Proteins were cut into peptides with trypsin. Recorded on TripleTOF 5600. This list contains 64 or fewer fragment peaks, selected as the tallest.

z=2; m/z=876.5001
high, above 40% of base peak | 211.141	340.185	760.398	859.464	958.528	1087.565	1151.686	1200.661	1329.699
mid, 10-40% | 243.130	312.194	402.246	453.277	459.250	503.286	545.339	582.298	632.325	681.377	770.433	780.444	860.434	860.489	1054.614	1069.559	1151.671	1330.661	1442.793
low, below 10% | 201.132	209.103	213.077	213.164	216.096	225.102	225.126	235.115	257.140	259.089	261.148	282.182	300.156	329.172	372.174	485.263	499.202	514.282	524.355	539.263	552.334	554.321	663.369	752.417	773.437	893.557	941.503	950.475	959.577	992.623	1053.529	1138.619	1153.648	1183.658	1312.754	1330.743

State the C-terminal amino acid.
R (arginine).

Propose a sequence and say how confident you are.
  IVPLELEVVQETVQR | 99%

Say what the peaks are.
213.164 [b2], 340.185 [int. PLE], 372.174 [int. ELE], 402.246 [y3], 485.263 [int. LELE], 503.286 [y4], 552.334 [b5], 632.325 [y5], 760.398 [y6], 770.433 [y13^2+], 859.464 [y7], 941.503 [y8-17], 958.528 [y8], 1069.559 [y9-18], 1087.565 [y9], 1200.661 [y10], 1329.699 [y11], 1442.793 [y12]

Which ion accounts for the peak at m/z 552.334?
Peak at m/z 552.334, assigned b5: the first 5 residues (IVPLE), charge 1+.

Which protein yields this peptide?
Proteasome subunit beta (PSMB10(b), Q5FBT5), residues 259 to 273 (not unique: other genes encoding it, 3).

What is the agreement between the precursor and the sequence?
The m/z should be 876.4987 in theory, so the error is +1.6 ppm.